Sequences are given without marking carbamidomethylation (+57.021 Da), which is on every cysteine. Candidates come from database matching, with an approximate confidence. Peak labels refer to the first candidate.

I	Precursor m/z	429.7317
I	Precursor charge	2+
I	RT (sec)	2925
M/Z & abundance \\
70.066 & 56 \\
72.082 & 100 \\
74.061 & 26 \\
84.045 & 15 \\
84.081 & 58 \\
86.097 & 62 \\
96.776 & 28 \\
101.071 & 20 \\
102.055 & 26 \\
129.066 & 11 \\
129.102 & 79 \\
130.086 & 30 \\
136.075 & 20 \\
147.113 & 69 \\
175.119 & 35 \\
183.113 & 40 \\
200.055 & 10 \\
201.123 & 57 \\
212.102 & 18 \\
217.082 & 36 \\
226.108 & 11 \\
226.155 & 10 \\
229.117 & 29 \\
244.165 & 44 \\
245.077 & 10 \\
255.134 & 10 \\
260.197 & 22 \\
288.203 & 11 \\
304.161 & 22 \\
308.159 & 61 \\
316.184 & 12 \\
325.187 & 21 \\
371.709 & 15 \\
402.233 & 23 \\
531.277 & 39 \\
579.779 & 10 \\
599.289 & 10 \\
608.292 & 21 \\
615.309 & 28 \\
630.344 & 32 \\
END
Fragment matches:
- 70.066: Imm-P
- 72.082: Imm-V
- 84.045: Imm-E-H2O
- 84.081: Imm-K-NH3
- 102.055: a1
- 129.102: y1-H2O
- 130.086: y1-NH3
- 147.113: y1
- 201.123: a2
- 217.082: int. ES
- 226.155: y2-H2O
- 229.117: b2
- 244.165: y2
- 402.233: y4
- 531.277: y5
- 630.344: y6
Putative peptide: EVVESAPK
Match probability: 99%
Alternatives: none close
Calculated mass: 857.4494 Da
Precursor mass error: -0.7 ppm
Cleavages seen: 5 of 7
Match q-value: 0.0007
Measured neutral mass: 857.449 Da

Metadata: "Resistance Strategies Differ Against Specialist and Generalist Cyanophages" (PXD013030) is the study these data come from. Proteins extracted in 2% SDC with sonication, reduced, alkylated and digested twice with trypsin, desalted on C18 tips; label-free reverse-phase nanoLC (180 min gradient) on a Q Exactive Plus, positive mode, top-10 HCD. enzyme=trypsin. The fragments were produced by HCD.